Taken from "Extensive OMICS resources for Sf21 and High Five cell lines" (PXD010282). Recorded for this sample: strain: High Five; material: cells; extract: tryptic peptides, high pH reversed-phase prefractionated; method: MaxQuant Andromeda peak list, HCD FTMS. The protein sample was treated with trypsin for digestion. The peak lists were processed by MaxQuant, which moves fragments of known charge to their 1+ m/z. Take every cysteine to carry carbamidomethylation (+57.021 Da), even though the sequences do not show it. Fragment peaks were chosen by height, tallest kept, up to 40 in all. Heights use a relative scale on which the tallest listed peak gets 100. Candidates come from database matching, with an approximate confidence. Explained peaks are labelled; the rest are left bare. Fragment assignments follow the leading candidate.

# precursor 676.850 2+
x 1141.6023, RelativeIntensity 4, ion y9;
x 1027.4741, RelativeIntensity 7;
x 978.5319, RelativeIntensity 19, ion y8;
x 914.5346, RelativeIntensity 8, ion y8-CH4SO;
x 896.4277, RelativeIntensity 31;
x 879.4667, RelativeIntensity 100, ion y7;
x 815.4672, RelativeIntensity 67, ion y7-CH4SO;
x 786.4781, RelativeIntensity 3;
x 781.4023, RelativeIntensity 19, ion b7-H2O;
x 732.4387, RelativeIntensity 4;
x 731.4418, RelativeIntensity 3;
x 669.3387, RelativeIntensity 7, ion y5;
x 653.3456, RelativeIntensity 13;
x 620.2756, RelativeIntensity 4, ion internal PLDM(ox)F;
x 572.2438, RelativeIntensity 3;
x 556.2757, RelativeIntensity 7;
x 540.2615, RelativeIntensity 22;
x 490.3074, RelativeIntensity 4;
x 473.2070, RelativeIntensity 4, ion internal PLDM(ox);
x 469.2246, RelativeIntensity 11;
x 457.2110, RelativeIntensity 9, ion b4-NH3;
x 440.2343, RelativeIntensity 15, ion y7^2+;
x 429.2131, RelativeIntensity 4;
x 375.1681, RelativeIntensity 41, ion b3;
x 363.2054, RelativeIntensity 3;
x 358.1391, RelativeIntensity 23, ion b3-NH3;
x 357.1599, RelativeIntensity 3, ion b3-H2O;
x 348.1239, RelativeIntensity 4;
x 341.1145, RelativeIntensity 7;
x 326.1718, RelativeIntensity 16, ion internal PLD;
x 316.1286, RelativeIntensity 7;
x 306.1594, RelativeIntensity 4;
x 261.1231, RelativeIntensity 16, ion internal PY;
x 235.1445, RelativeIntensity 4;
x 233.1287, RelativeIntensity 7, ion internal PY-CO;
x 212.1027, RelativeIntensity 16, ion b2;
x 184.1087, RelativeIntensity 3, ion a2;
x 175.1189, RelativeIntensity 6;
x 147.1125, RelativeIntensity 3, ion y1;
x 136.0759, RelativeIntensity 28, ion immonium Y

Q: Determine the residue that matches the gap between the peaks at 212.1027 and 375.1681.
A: For a gap of 163.0654, the match is tyrosine (Y), with residue mass 163.0633.

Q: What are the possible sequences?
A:
  NPYVPLDM(ox)FLK - 99%

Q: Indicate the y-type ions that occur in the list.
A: y1, y5, y7, y8 and y9.